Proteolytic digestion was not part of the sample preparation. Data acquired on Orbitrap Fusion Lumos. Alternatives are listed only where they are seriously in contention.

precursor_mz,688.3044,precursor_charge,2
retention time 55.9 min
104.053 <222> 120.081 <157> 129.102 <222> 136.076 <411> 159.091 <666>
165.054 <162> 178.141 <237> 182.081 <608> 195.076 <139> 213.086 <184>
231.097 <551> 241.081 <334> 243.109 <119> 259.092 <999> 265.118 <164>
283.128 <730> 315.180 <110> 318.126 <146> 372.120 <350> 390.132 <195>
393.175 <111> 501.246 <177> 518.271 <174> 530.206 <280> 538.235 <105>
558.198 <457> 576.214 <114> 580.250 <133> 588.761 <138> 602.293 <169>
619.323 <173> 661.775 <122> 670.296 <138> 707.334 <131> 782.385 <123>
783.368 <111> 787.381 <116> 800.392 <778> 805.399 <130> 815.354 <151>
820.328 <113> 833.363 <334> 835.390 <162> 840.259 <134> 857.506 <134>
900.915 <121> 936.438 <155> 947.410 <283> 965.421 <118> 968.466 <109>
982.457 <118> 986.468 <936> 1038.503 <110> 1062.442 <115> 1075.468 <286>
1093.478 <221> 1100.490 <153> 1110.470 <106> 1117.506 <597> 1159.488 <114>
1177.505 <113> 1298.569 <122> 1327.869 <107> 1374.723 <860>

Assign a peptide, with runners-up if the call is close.
EEMWKFNQTY (prob. 0.99)

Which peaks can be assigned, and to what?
[(104.053, "Imm-M"), (120.081, "Imm-F"), (136.076, "Imm-Y"), (159.091, "Imm-W"), (182.081, "y1"), (231.097, "a2"), (241.081, "b2-H2O"), (243.109, "NQ internal"), (259.092, "b2"), (265.118, "y2-H2O"), (283.128, "y2"), (315.180, "WK internal"), (318.126, "MW internal"), (372.120, "b3-H2O"), (390.132, "b3"), (393.175, "y3-H2O"), (518.271, "KFNQ internal"), (538.235, "b8-H2O²⁺"), (558.198, "b4-H2O"), (576.214, "b4"), (588.761, "b9-H2O²⁺"), (782.385, "y6-H2O"), (783.368, "y6-NH3"), (800.392, "y6"), (833.363, "b6-H2O"), (947.410, "b7-H2O"), (965.421, "b7"), (968.466, "y7-H2O"), (986.468, "y7"), (1075.468, "b8-H2O"), (1093.478, "b8"), (1100.490, "y8-NH3"), (1117.506, "y8"), (1177.505, "b9-NH3")]